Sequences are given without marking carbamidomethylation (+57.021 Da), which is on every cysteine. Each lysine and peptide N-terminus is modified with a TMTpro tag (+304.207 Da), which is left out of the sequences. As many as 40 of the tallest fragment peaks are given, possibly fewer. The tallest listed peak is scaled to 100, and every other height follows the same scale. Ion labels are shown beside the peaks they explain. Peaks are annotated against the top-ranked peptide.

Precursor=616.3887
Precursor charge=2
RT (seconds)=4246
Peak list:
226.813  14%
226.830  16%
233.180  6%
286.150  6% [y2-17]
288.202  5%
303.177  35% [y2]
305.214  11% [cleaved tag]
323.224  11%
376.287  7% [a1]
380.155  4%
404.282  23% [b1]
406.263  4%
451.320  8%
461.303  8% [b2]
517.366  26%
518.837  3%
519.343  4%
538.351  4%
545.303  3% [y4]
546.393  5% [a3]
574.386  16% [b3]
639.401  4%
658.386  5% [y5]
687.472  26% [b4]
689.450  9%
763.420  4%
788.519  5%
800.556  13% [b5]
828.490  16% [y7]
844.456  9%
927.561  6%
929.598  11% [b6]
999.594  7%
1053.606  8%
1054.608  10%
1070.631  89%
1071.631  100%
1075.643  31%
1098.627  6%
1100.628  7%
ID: VGILLEQR (confidence 0.99)
Mods: only the fixed ones | Molecular formula: C49[13C]7H99N13[15N]2O15 | Precursor mass error: +0.6 ppm | Intensity explained: 32% | Bonds covered: 6 of 7 | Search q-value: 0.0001

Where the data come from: Enzyme used for proteolysis: trypsin. Source instrument: Orbitrap Fusion Lumos.